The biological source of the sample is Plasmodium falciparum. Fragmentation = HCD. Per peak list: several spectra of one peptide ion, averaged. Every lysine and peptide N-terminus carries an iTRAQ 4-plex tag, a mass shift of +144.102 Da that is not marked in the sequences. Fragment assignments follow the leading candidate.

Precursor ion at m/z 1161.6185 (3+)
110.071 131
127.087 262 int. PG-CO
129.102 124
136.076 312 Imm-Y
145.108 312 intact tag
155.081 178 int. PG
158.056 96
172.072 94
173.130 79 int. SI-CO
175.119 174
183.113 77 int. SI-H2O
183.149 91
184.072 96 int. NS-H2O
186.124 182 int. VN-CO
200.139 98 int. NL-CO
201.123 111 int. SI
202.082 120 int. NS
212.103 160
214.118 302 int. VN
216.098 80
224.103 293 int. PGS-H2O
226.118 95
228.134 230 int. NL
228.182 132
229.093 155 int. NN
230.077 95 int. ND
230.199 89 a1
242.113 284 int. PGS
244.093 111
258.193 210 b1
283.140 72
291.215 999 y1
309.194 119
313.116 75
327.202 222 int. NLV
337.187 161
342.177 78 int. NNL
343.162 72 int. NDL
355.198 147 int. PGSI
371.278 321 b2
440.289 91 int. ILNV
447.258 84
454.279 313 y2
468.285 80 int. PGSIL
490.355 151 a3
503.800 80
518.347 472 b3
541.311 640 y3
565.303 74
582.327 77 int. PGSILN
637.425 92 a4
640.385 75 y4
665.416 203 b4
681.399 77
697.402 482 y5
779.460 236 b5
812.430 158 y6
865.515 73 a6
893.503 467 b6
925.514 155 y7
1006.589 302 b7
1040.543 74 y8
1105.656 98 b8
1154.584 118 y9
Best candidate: IIFFNNLVNVNSEPGSILNVNDLDGVSYK, probability 0.99
Modifications: only the fixed ones
Monoisotopic mass: 3481.8337 Da
Intensity explained: 83%